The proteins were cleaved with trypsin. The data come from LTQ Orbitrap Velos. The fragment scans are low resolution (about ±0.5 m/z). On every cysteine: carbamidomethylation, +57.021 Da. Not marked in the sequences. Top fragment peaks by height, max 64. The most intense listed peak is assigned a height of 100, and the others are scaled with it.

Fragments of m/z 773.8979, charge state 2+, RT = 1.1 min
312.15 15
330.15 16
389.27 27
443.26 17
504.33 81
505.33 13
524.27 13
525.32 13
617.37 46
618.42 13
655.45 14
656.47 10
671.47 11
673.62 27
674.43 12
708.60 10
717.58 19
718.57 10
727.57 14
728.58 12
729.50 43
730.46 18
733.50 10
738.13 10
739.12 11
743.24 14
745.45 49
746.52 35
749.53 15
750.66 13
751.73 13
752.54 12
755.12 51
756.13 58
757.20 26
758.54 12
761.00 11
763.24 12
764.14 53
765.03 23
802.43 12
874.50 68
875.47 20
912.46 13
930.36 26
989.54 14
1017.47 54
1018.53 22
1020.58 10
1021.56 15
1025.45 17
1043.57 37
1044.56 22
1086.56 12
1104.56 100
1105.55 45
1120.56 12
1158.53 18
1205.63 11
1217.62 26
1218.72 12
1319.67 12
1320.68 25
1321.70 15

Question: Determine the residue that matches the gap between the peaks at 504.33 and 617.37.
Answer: Observed 113.04, residue mass 113.08, matched to leucine or isoleucine (L/I).

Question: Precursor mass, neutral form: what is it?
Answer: 1545.781 Da, from (m/z − 1.00728) × 2.

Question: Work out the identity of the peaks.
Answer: {"y3 +TLR": 389.27, "y4 +D": 504.33, "y5 +I": 617.37, "y6 +Q": 745.45, "y7 +E": 874.50, "y8 +E(me)": 1017.47, "y9 +S": 1104.56, "y10 +L": 1217.62, "y12++ +SE": 717.58, "b3 +ISE": 330.15, "b4 +L": 443.26, "b7 +SE(me)E": 802.43, "b8 +Q": 930.36, "b9 +I": 1043.57, "b10 +D": 1158.53, "y9-H2O": 1086.56, "b3-H2O": 312.15, "b8-H2O": 912.46, "b9-H2O": 1025.45, "y4 isotope": 505.33, "y5 isotope": 618.42, "y7 isotope": 875.47, "y8 isotope": 1018.53, "b9 isotope": 1044.56, "y9 isotope": 1105.55, "y10 isotope": 1218.72}

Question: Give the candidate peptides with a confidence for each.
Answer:
#1 ISELSE(me)EQIDTLR: 0.90

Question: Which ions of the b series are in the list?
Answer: b3, b4, b7, b8, b9 and b10.

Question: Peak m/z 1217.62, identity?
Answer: At m/z 1217.62: y10, corresponding to the last 10 residues (LSEEQIDTLR), charge 1+.

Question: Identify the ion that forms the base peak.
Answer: The identity of the m/z 1104.56 peak is y9: the last 9 residues (SEEQIDTLR), charge 1+.